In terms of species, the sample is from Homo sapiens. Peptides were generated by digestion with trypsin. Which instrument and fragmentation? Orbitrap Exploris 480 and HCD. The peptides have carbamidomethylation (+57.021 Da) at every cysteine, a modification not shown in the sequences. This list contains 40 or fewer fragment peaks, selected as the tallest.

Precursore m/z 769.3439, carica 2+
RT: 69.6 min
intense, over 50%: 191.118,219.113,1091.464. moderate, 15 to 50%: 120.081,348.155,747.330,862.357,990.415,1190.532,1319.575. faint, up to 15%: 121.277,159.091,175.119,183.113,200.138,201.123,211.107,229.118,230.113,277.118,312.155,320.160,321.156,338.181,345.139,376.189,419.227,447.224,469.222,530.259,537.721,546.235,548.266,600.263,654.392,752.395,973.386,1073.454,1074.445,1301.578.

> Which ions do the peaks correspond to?
F immonium: 120.081
y_1: 175.119
internal VT-H2O: 183.113
a_2: 191.118
internal VT: 201.123
internal EV-H2O: 211.107
b_2: 219.113
internal EV: 229.118
internal TQ: 230.113
internal FE: 277.118
a_3: 320.160
y_2-NH3: 321.156
y_2: 338.181
internal TQD: 345.139
b_3: 348.155
internal FEV: 376.189
a_4: 419.227
b_4: 447.224
y_3: 469.222
b_5-H2O: 530.259
y_8-NH3 2+: 537.721
y_8 2+: 546.235
b_5: 548.266
y_4: 600.263
y_5: 747.330
y_6: 862.357
y_7-NH3: 973.386
y_7: 990.415
y_8-H2O: 1073.454
y_8-NH3: 1074.445
y_8: 1091.464
y_9: 1190.532
y_10: 1319.575

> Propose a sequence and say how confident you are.
AFEVTQDFMMYR
How sure: 99%

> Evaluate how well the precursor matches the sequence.
By calculation the m/z is 769.3443, which means an error of -0.6 ppm.

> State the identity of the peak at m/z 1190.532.
Ion y_9 is the peak at m/z 1190.532: the last 9 residues (VTQDFMMYR), charge 1+.

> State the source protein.
Pro-cathepsin H (CTSH, P09668), residues 252 to 263.